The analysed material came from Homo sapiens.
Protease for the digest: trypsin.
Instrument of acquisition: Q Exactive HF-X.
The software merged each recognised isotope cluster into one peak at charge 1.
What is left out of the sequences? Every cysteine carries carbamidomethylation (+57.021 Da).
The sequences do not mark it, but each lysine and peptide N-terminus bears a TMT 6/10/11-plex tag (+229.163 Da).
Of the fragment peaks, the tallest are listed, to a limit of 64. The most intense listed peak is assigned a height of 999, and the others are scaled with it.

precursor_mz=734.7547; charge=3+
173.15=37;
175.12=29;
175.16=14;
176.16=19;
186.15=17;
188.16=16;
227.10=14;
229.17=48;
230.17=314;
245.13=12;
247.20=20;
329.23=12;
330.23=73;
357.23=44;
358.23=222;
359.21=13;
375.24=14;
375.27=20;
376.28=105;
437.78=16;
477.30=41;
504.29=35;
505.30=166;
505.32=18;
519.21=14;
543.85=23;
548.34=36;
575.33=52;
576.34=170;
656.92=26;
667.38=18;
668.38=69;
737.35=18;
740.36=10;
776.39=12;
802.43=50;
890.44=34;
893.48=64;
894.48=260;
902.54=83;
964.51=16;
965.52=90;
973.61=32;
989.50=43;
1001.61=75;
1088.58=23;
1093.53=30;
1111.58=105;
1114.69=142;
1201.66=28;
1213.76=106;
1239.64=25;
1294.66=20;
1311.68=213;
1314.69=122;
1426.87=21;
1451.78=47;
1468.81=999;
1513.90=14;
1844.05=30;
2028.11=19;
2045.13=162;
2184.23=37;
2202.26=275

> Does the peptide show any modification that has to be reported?
No.

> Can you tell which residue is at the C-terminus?
R, that is, arginine.

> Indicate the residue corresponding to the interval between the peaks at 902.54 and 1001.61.
The spacing comes out at 99.07. That corresponds to valine (V), residue mass 99.07.

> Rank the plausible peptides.
EGKEVLVVNSQGEISR
Reliability: near certain

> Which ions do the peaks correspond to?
{"y1": 175.12, "whole tag": 230.17, "y2-NH3": 245.13, "y3-H2O": 357.23, "b1": 359.21, "y3": 375.24, "b8++": 656.92, "y7": 776.39, "y8": 890.44, "b4": 902.54, "a5": 973.61, "y9": 989.50, "b5": 1001.61, "y10": 1088.58, "b6": 1114.69, "y11": 1201.66, "b7": 1213.76, "b9": 1426.87, "b10": 1513.90, "y15": 1844.05, "precursor": 2202.26}

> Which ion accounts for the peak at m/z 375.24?
The ion observed at m/z 375.24 is y3. It represents the last 3 residues (ISR), charge 1+.

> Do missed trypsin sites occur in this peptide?
It contains 1, located after K3.